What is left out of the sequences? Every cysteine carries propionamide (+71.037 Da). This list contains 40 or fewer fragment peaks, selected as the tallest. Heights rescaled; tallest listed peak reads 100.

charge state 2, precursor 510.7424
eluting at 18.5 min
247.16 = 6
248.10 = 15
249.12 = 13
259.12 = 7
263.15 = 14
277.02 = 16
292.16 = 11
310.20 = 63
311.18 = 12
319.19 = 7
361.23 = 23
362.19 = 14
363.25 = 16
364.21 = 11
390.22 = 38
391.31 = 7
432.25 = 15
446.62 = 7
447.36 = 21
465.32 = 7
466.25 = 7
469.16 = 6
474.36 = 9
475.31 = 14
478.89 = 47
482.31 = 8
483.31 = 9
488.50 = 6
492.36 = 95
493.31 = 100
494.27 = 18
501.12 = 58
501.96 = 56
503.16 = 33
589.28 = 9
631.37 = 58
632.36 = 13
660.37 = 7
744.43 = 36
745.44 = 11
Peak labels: 361.23 [y3 +GER]; 432.25 [y4 +A]; 631.37 [y6 +QA]; 744.43 [y7 +I]; 277.02 [b2 +M(ox)E]; 390.22 [b3 +I]; 589.28 [b5 +QA]; 660.37 [b6 +A]; 259.12 [b2-H2O]; 391.31 [b3 iso1]; 632.36 [y6 iso1]; 745.44 [y7 iso1]
What it could be:
1) M(ox)EIQAAGER (0.99)
Molecular formula: C40H69N13O16S
Calculated mass: 1019.4706 Da
Precursor mass error: -0.3 ppm
Bonds covered: 4 of 8
Protein: CoA enzyme activase (CD630_17690, Q186X9)
Order not shown by the fragments: M1-E2, Q4-A5, G7-R9

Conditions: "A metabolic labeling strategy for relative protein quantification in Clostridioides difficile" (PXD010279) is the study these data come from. The biological source of the sample is Clostridioides difficile 630. Experimental condition: strain: 630Δerm; material: cells; extract: cytosolic protein fraction; medium: brain heart infusion (BHI) complex medium; time: late exponential phase; internal standard: 15N-labelled cells grown on 15N-CDCM. Enzymatic digestion was performed using trypsin. How were the spectra acquired? On LTQ Orbitrap Velos, using CID. Low-resolution MS/MS; allow 0.5 m/z on fragment masses.